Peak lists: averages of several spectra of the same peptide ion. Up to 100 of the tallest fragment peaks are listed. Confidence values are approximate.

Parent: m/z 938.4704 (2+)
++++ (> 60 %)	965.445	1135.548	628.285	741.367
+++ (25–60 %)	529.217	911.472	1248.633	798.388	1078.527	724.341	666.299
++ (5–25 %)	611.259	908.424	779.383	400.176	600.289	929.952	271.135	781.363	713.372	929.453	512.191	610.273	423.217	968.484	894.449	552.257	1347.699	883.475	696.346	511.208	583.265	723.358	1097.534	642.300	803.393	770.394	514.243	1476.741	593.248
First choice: NGVEEVLGLGELNEFEK
Posterior probability: 99%
Runners-up: nothing close
Explained intensity: 96% | Bonds covered: 12 of 16 | Order not fixed by the main ion series: N1-V3, F15-K17
Peak labels: 271.135 b3 | 400.176 b4 | 423.217 y3 | 511.208 b5-18 | 512.191 b5-17 | 529.217 b5 | 552.257 y4 | 600.289 a6 | 610.273 b6-18 | 611.259 b6-17 | 628.285 b6 | 666.299 y5 | 713.372 a7 | 723.358 b7-18 | 724.341 b7-17 | 741.367 b7 | 770.394 a8 | 779.383 y6 | 781.363 b8-17 | 798.388 b8 | 803.393 y14(2+) | 883.475 a9 | 894.449 b9-17 | 908.424 y7 | 911.472 b9 | 929.453 p-18(2+) | 929.952 p-17(2+) | 965.445 y8 | 968.484 b10 | 1078.527 y9 | 1097.534 b11 | 1135.548 y10 | 1248.633 y11 | 1347.699 y12 | 1476.741 y13

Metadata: Sample organism: Zea mays. Method used for fragmentation: CID.